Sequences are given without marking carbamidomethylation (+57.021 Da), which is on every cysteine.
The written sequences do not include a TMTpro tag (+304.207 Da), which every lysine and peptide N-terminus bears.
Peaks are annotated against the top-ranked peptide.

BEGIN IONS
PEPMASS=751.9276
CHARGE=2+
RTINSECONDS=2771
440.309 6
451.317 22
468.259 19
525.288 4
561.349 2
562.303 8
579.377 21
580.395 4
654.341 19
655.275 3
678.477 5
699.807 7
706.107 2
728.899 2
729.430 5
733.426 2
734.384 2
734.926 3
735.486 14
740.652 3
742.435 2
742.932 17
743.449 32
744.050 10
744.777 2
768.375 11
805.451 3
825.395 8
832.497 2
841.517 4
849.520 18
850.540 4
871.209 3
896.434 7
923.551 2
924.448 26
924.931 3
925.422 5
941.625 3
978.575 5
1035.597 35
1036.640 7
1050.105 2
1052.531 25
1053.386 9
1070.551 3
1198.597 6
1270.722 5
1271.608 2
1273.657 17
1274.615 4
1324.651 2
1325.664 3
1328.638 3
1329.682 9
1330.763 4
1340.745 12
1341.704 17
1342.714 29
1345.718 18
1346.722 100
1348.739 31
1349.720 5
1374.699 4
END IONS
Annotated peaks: {"y1 +K": 451.317, "y2 +Q": 579.377, "y4 +GV": 735.486, "y5 +N": 849.520, "y6 +E": 978.575, "y7 +G": 1035.597, "b1 +Y": 468.259, "b2 +G": 525.288, "b3 +E": 654.341, "b4 +N": 768.375, "b5 +G": 825.395, "b6 +V": 924.448, "b7 +Q": 1052.531, "y5-NH3": 832.497, "parent-H2O++": 742.932}
Top hit: YGENGVQK, almost certain
Modified residues: only the fixed ones | Molecular formula: C54[13C]14H109N13[15N]4O20 | Precursor mass error: +1.4 ppm | Order not fixed by the main ion series: none

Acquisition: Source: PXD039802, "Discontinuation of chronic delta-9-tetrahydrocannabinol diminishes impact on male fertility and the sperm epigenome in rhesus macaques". The biological material was derived from Macaca mulatta. Experimental condition: run type: fraction series; material: seminal fluid; mixed conditions: pre-THC, moderate THC, heavy THC and post-discontinuation samples plus pooled reference. The digest was prepared with trypsin. The spectra were recorded on Orbitrap Fusion.